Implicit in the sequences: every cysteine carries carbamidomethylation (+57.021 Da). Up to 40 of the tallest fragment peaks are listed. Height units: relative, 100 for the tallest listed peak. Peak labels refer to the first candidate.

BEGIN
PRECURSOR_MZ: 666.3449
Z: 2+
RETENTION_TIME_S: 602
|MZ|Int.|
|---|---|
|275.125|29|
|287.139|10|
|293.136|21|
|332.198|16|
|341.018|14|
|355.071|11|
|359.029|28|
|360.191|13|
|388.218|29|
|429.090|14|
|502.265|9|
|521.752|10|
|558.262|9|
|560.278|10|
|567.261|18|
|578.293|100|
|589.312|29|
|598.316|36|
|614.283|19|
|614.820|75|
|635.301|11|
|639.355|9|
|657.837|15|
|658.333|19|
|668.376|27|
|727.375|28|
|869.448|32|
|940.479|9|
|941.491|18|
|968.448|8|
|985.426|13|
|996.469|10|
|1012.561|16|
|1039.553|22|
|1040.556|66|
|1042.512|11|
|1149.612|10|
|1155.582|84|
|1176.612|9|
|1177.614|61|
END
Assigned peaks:
| m/z | ion |
|---|---|
| 293.136 | y2 +HH |
| 940.479 | b9 |
| 1039.553 | b10 +V |
| 1176.612 | b11 +H |
| 275.125 | y2-18 |
| 657.837 | prec-17(2+) |
| 658.333 | prec-17(2+)+i |
Best hit: RGQGPETTIVHH [weak]
Measured neutral mass: 1330.675 Da

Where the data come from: The sample is from Myxococcus xanthus. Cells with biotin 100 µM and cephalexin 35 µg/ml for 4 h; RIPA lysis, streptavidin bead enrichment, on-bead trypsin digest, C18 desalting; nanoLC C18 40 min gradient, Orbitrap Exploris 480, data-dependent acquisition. Conditions of this sample: material: cells; treatment: biotin 100 µM and cephalexin 35 µg/ml; time: 4 h; medium: 1% CTT liquid medium; extract: streptavidin enrichment of biotinylated proteins, on-bead tryptic digest. Protein cleavage by trypsin. The mass spectrometer used was Orbitrap Exploris 480, with HCD as the fragmentation method.